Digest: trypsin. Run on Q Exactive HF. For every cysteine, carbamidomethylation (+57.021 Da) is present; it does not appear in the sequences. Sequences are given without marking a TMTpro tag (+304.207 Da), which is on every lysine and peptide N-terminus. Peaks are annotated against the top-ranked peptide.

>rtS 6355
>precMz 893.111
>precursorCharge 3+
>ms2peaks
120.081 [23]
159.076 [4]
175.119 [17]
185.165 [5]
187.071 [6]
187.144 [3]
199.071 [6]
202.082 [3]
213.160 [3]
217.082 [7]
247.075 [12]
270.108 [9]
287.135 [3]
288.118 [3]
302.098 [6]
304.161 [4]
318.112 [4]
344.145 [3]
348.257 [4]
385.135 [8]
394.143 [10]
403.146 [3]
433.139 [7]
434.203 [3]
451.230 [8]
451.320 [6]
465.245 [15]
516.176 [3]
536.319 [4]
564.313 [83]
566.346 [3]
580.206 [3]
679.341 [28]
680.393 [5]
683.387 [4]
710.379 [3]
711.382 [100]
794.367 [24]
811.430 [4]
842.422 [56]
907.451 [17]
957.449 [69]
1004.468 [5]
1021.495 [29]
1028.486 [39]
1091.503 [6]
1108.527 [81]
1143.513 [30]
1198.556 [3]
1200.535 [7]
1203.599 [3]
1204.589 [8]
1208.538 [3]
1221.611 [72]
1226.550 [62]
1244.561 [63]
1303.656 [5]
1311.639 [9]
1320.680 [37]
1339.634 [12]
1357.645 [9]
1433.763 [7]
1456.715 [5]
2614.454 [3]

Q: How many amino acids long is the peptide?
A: 20 residues long.

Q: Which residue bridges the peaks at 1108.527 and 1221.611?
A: A difference of 113.084 is observed; it matches leucine or isoleucine (L/I), residue mass 113.084.

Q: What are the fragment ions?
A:
120.081,imm. F
159.076,int(DA-CO)
175.119,y1
185.165,int(LV-CO)
187.071,int(DA)
199.071,int(DT-H2O)
202.082,int(SN)
213.160,int(LV)
217.082,int(DT)
247.075,int(MD)
270.108,int(ADT-H2O)
287.135,y2-NH3
288.118,int(ADT)
302.098,int(DAD)
304.161,y2
318.112,int(MDA)
344.145,int(IDD)
394.143,int(FMD)
403.146,int(DADT)
433.139,int(MDAD)
434.203,y3-NH3
451.230,y3
465.245,b1
536.319,a2
564.313,b2
679.341,y5
683.387,a3
711.382,b3
794.367,y6
842.422,b4
907.451,y7
957.449,b5
1004.468,y8-NH3
1021.495,y8
1028.486,b6
1091.503,y9-NH3
1108.527,y9
1143.513,b7
1203.599,y10-H2O
1204.589,y10-NH3
1221.611,y10
1226.550,b8-H2O
1244.561,b8
1303.656,y11-NH3
1320.680,y11
1339.634,b9-H2O
1357.645,b9
1433.763,y12
1456.715,b10

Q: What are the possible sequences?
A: CVFMDADTLVLSNIDDLFER (high, 99%)

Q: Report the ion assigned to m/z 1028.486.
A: m/z 1028.486 is due to b6, that is, the first 6 residues (CVFMDA), charge 1+.

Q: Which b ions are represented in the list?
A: b1, b2, b3, b4, b5, b6, b7, b8, b9 and b10.

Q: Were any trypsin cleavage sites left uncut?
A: Count: 0.